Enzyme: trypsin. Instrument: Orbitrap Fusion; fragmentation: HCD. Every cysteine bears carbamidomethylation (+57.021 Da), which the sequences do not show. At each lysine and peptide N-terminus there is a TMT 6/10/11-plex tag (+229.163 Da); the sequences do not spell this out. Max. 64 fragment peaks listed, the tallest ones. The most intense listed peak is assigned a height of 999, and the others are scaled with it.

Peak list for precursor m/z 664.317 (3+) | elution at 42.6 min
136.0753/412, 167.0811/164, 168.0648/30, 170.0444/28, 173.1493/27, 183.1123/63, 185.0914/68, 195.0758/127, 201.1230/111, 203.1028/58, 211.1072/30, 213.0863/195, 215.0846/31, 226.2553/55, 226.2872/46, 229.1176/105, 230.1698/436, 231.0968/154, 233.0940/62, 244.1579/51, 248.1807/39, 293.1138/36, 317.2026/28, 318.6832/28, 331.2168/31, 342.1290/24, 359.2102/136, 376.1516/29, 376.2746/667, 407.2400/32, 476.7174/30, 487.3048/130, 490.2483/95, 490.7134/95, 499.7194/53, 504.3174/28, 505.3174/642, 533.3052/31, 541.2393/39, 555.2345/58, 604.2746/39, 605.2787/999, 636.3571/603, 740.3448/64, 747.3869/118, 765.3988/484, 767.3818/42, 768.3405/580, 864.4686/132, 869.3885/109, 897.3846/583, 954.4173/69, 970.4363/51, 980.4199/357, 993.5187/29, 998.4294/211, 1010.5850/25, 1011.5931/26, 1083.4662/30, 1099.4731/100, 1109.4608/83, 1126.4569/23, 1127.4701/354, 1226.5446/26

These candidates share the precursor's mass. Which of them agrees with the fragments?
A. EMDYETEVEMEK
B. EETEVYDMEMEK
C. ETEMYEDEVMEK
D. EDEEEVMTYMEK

EMDYETEVEMEK, labeled A. Ion types: b and y; matched: 15 for A, 7 for B, 8 for C and 5 for D.

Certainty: 99%
Ions assigned: b3 = 605.2787, y1 = 376.2746, y2 = 505.3174, y3 = 636.3571, b5 = 897.3846, b4 = 768.3405, y4 = 765.3988, whole tag = 230.1698, immonium Y = 136.0753, b6-H2O = 980.4199, b7 = 1127.4701, b6 = 998.4294, int. ET-H2O = 213.0863, int. ET = 231.0968, b1 = 359.2102, y5 = 864.4686, y2-H2O = 487.3048, y4-H2O = 747.3869, int. EV-CO = 201.1230, a5 = 869.3885, int. EV = 229.1176, a7 = 1099.4731, b2 = 490.2483, b7-H2O = 1109.4608, a4 = 740.3448, int. ET-CO = 203.1028, y2-H2O 2+ = 244.1579, a6 = 970.4363, int. YE = 293.1138, a1 = 331.2168, int. EV-H2O = 211.1072, y6 = 993.5187, y3 2+ = 318.6832, b8 = 1226.5446